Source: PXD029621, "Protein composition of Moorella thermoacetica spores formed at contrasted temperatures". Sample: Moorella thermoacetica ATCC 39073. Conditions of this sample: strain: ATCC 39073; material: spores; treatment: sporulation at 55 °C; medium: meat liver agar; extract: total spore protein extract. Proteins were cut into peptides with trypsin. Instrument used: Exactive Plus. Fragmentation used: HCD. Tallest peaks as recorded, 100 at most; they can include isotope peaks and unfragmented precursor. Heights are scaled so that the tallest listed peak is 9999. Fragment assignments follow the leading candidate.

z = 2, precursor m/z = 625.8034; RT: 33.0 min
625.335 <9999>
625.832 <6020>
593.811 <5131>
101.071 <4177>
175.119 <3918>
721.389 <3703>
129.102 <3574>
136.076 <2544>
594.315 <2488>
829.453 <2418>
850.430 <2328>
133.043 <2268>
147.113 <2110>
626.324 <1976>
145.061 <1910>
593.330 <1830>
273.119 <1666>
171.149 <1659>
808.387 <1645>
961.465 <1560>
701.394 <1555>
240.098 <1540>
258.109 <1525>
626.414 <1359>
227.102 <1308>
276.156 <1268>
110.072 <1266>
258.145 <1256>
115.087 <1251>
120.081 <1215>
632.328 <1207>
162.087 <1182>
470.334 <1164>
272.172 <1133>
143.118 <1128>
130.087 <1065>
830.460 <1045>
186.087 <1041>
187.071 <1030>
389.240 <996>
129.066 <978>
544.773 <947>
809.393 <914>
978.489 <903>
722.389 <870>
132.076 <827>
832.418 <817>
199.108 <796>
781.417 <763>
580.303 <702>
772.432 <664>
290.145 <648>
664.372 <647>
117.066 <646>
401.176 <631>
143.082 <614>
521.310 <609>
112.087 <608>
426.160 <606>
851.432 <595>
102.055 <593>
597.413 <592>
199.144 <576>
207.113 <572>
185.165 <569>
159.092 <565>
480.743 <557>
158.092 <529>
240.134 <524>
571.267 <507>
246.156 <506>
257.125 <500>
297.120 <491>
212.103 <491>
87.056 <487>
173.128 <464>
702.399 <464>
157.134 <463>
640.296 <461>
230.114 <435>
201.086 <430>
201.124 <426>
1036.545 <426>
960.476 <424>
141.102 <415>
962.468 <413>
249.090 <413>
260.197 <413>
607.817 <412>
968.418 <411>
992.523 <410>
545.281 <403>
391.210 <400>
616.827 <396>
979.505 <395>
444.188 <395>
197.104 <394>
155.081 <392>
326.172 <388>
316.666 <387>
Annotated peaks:
ion	m/z
imm(Q)	101.071
imm(E)	102.055
a2	117.066
imm(F)	120.081
y1-H2O	129.102
y1-NH3	130.087
b2	145.061
y1	147.113
internal GAG	186.087
internal EGA-H2O	240.098
internal EGA	258.109
y2-H2O	258.145
b3	273.119
y2	276.156
y3	389.240
b4	401.176
y9-H2O++	480.743
y10-H2O++	544.773
y5	593.330
y6	664.372
y7	721.389
y7 isotope	722.389
y8-H2O	832.418
y8	850.430
y8 isotope	851.432
y9-H2O	960.476
y9-NH3	961.465
y9-NH3 isotope	962.468
y9	978.489
Possible peptides: {"SGQQEGAGFLEK": "99%"}
Elemental formula: C53H83N15O20; Calculated monoisotopic mass: 1249.5939 Da; Precursor mass error: -1.3 ppm; Intensity explained: 34%; Backbone bonds with an ion: 9 of 11; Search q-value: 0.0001; Protein match: Xanthine/uracil/vitamin C permease (Moth_1232, Q2RJ43); Protein's organism: Moorella thermoacetica; Observed mass: 1249.592 Da